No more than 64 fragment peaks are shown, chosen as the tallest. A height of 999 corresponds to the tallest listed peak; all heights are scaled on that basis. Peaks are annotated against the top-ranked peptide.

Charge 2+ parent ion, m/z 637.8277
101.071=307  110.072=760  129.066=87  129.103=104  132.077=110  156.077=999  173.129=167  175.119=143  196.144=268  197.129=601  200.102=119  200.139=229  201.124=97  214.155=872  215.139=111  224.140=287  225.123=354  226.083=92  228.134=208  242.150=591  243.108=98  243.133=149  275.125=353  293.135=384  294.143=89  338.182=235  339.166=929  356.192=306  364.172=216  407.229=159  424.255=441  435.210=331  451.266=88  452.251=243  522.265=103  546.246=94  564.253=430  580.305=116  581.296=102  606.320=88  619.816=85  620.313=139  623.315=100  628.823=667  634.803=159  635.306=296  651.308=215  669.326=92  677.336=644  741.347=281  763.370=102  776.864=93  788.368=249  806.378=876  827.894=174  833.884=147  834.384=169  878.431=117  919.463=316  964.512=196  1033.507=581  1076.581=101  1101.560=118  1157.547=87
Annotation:
- 156.077: y1
- 293.135: y2
- 364.172: y3
- 435.210: y4
- 564.253: y5
- 677.336: y6
- 806.378: y7
- 919.463: y8
- 1033.507: y9
- 242.150: b2
- 356.192: b3
- 275.125: y2-18
- 546.246: y5-18
- 788.368: y7-18
- 224.140: b2-18
- 225.123: b2-17
- 338.182: b3-18
- 451.266: b4-18
- 452.251: b4-17
- 580.305: b5-18
- 581.296: b5-17
- 964.512: b9-18
- 1101.560: b10-18
- 101.071: a1
- 214.155: a2
- 628.823: parent-18^2+
- 200.139: int(LN-28)
- 215.139: int(IE-28)
- 228.134: int(LN)
- 243.133: int(IE)
- 110.072: Imm-H
Ranked matches:
1) QLNIELEAAHH, probability 99%
Modifications: none
Molecular formula: C55H87N17O18
Theoretical neutral mass: 1273.6415 Da
Precursor error: -0.5 ppm
Share of listed intensity explained: 65%
Bonds covered: 9 of 10
Taxon: Homo sapiens
Precursor neutral mass: 1273.641 Da
Order not shown by the fragments: Q1-L2

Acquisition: Source organism: Homo sapiens. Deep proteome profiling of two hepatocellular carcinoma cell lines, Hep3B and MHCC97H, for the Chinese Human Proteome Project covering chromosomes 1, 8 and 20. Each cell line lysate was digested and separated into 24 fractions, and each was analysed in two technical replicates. Experimental condition: run type: fraction series; strain: MHCC97H; material: cells; health: hepatocellular carcinoma; method: Q Exactive, data-dependent LC-MS/MS; fraction: fraction 23. Fragmentation technique: HCD.